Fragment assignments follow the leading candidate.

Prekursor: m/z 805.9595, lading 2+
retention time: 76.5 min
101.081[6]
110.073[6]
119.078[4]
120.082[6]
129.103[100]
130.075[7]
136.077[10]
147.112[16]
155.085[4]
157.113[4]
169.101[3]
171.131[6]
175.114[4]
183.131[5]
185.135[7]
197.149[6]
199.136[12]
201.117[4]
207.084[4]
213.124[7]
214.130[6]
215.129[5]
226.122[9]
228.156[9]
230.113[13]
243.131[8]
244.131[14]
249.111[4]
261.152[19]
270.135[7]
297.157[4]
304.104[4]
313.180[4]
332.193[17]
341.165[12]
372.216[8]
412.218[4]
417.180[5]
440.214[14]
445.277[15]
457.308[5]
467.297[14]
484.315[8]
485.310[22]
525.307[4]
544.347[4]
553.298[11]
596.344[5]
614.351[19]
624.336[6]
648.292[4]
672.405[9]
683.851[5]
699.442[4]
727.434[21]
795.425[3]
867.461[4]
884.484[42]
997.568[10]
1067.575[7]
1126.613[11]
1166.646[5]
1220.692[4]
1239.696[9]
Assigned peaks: 147.112: y1+ +K; 332.193: y3+ +AN; 445.277: y4+ +I; 544.347: y5+ +V; 672.405: y7+ +GA; 884.484: y9+ +PD; 997.568: y10+ +I; 1126.613: y11+ +E; 1239.696: y12+ +L; 244.131: b3+ +SGV; 485.310: b5+ +KL; 614.351: b6+ +E; 727.434: b7+ +I; 1067.575: b11+; 1166.646: b12+ +V; 129.103: y1-H2O+; 867.461: y9-NH3+; 467.297: b5-H2O+; 596.344: b6-H2O+; 699.442: a7+; 440.214: internal PDGAV; 484.315: internal KLEI; 553.298: internal PDGAVI
Peptide matches:
* SGVKLEIPDGAVIANK | 99%
PTMs: none; Precursor mass error: +0.3 ppm; Explained intensity: 60%; Measured neutral mass: 1609.904 Da; Order taken from the database: S1-V3, P8-D9, G10-A11, A14-N15

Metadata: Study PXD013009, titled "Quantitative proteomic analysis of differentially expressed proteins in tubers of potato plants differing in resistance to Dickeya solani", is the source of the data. Sample organism: Solanum tuberosum. Experimental condition: material: tuber tissue. Digestion enzyme: trypsin. Source instrument: Q Exactive.